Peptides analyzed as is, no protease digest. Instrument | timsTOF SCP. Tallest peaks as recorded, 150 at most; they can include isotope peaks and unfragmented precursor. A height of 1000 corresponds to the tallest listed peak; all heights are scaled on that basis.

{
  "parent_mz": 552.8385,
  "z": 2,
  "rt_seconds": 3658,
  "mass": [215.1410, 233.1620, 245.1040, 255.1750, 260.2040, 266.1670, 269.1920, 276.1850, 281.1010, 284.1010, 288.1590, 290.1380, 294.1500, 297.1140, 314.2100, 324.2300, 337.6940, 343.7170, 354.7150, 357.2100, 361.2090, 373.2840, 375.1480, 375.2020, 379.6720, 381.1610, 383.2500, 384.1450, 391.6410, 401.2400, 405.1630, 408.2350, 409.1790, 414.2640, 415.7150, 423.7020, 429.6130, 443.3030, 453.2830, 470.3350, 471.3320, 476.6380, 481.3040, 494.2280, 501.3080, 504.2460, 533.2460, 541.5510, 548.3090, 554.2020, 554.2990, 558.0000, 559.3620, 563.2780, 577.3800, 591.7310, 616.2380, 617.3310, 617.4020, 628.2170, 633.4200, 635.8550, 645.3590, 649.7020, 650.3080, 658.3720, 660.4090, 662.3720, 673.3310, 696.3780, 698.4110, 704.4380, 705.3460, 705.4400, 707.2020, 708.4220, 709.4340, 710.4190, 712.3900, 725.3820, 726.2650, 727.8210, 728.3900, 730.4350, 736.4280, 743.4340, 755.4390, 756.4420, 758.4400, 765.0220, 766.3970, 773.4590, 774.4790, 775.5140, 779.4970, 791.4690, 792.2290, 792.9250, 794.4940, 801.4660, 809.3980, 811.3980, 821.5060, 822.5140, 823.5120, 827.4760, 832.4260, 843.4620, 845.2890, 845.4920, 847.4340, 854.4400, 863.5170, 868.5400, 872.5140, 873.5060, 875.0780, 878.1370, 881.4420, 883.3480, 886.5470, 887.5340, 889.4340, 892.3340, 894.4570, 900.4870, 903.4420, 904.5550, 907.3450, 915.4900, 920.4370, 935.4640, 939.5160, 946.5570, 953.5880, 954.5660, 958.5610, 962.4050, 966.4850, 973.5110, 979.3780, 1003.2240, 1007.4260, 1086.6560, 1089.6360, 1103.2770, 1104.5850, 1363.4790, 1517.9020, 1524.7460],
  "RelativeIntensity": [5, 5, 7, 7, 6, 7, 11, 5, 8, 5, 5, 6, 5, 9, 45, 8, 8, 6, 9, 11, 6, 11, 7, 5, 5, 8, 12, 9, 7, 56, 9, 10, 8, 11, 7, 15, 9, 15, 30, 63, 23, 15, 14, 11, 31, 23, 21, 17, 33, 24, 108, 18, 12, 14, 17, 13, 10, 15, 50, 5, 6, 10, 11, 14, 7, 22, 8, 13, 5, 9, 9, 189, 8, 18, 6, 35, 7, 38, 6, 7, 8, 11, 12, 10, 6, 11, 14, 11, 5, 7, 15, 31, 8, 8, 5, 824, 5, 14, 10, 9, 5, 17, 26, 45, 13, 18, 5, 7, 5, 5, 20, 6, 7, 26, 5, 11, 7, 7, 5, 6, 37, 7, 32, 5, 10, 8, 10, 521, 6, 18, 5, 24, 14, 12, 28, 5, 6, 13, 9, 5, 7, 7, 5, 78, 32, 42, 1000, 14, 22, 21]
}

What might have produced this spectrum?
SLISSFPLLK, 0.99

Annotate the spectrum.
288.1590 -> internal ISS, 314.2100 -> b3, 324.2300 -> internal PLL, 343.7170 -> y6-H2O++, 373.2840 -> y3, 401.2400 -> b4, 470.3350 -> y4, 471.3320 -> y4 iso1, 617.3310 -> b6-H2O, 617.4020 -> y5, 704.4380 -> y6, 705.4400 -> y6 iso1, 773.4590 -> y7-H2O, 791.4690 -> y7, 827.4760 -> b8-H2O, 845.4920 -> b8, 886.5470 -> y8-H2O, 887.5340 -> y8-NH3, 904.5550 -> y8, 958.5610 -> b9

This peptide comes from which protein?
Glutathione S-transferase A1 (GSTA1, P08263), residues 173 to 182; it is shared, with other genes numbering 2.